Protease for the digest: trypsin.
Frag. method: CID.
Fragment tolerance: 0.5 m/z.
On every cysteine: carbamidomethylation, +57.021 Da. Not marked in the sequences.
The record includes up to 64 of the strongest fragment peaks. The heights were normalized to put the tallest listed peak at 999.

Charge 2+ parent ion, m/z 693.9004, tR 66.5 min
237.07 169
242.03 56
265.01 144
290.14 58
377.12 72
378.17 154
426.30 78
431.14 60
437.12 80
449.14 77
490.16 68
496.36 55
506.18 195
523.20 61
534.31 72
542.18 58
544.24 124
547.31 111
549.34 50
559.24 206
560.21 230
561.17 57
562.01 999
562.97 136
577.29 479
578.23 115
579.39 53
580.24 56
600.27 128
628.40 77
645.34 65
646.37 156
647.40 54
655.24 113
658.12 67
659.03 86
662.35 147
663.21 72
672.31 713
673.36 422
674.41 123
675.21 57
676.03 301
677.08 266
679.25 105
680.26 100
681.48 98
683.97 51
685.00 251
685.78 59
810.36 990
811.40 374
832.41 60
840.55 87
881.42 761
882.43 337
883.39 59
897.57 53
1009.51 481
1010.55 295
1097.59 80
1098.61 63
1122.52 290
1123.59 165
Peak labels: 290.14 [y2+]; 377.12 [y3+]; 490.16 [y4+]; 547.31 [y5+]; 628.40 [y6-H2O+]; 646.37 [y6+]; 647.40 [y6+ iso1]; 685.00 [precursor-H2O++]; 832.41 [y8+]; 840.55 [b9+]; 897.57 [b10+]; 1097.59 [b12+]; 1098.61 [b12+ iso1]
First choice: AVISALSVVGLSDR
Est. probability: 90%
Close rivals: none
PTMs: none | Molecular formula: C60H107N17O20 | Monoisotopic mass: 1385.7878 Da | Precursor error: -1.1 ppm | Matched intensity: 10% | Neutral mass: 1385.786 Da | Order taken from the database: A1-L6, S7-V8, D13-R14